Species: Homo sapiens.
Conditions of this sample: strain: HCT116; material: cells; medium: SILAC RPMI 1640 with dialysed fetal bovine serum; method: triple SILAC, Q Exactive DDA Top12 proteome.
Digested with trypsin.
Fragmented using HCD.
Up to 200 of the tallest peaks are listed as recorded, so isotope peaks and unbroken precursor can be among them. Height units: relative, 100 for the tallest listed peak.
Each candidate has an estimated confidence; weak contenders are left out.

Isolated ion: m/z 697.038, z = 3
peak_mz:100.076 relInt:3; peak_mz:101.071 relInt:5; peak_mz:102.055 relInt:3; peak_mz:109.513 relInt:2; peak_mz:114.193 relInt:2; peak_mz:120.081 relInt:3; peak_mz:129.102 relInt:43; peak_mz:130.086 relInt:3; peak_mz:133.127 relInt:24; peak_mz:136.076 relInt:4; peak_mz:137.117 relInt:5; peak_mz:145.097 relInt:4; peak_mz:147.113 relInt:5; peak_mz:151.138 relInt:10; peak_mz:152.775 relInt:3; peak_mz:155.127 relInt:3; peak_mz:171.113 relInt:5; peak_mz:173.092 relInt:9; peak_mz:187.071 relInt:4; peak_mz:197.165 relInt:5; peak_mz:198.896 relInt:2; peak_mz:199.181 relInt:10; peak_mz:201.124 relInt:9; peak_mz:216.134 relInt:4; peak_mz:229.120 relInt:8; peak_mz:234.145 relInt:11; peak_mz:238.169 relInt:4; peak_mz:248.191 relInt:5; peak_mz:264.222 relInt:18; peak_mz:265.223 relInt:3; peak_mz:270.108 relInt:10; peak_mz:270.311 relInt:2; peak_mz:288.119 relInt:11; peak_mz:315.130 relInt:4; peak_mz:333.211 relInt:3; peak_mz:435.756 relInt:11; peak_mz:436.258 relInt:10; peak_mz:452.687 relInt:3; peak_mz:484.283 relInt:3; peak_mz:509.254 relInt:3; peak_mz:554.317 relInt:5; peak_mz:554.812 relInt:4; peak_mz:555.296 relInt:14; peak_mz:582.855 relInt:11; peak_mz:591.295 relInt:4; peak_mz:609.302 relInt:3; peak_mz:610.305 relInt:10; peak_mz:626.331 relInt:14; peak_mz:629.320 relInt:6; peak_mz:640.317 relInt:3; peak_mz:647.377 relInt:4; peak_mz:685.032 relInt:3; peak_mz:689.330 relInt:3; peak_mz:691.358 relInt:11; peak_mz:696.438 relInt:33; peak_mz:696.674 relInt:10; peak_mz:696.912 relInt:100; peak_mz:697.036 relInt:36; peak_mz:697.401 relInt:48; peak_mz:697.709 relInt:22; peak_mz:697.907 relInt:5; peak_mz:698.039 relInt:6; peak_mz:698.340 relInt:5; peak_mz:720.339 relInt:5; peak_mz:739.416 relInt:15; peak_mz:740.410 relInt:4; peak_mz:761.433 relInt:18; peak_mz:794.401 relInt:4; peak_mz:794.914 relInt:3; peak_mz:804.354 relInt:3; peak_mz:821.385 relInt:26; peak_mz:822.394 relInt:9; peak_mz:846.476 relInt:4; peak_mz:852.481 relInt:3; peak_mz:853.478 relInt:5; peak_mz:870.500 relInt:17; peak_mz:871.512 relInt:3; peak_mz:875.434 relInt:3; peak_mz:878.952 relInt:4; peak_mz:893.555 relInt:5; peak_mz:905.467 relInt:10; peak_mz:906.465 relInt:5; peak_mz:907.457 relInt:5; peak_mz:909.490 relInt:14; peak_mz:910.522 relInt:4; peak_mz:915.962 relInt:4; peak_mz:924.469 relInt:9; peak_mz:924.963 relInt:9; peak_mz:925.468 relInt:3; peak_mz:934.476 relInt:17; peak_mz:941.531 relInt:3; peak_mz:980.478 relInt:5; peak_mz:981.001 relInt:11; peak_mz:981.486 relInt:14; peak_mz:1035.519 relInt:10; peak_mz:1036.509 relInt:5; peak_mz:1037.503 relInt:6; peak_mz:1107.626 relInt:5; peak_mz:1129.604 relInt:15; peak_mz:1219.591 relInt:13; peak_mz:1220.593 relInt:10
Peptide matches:
1. KLGINKTDPSTLTEEEVSK	high, 99%
Chemical formula: C89H153N23O34; Share of listed intensity explained: 34%; Protein: Monofunctional C1-tetrahydrofolate synthase, mitochondrial (MTHFD1L, Q6UB35); Protein's organism: Homo sapiens; Residues whose order the peaks leave open: G3-D8
Fragment annotation:
m/z 147.113: y1
m/z 234.145: y2
m/z 333.211: y3
m/z 591.295: y5
m/z 720.339: y6
m/z 821.385: y7
m/z 934.476: y8
m/z 1035.519: y9
m/z 1219.591: y11
m/z 610.305: y11 2+
m/z 924.469: y17 2+
m/z 981.001: y18 2+
m/z 870.500: b8
m/z 435.756: b8 2+
m/z 484.283: b9 2+
m/z 878.952: b16 2+
m/z 129.102: y1-H2O
m/z 130.086: y1-NH3
m/z 216.134: y2-H2O
m/z 804.354: y7-NH3
m/z 509.254: y9-H2O 2+
m/z 915.962: y17-NH3 2+
m/z 852.481: b8-H2O
m/z 853.478: b8-NH3
m/z 691.358: precursor-NH3 3+
m/z 697.036: precursor 3+
m/z 102.055: E immonium
m/z 436.258: b8 2+ 13C
m/z 822.394: y7 13C
m/z 924.963: y17 2+ 13C
m/z 925.468: y17 2+ 13C2
m/z 1220.593: y11 13C